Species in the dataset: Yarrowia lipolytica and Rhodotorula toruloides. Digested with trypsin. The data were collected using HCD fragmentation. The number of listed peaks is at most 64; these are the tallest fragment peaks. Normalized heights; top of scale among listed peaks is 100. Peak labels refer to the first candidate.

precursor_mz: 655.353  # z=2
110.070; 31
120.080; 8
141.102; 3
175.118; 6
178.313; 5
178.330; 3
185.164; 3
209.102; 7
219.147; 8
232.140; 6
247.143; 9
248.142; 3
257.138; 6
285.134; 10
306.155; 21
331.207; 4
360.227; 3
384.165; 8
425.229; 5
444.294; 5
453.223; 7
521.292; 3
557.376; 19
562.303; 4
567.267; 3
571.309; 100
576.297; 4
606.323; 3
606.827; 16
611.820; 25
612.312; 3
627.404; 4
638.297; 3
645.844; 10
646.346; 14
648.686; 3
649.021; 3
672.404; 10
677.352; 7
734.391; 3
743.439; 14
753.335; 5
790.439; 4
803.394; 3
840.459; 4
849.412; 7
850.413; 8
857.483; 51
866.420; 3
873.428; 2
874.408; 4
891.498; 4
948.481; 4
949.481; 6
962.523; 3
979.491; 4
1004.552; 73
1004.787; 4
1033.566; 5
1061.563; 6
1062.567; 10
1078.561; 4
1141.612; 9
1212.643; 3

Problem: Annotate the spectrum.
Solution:
immonium H 110.070
immonium F 120.080
a2 141.102
y1 175.118
AH internal 209.102
y2 232.140
HF-28 internal 257.138
HF internal 285.134
b3 306.155
y3 331.207
a4 425.229
y4 444.294
b4 453.223
y5 557.376
y10-18^2 562.303
b5 567.267
y10^2 571.309
y11^2 606.827
b6 638.297
precursor-18^2 646.346
y6 672.404
y7 743.439
b7 753.335
y8-17 840.459
y8 857.483
b8 866.420
b9 979.491
y9 1004.552
b10 1078.561
y10 1141.612
y11 1212.643

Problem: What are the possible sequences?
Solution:
#1 PAHFNADLLVGR [99%]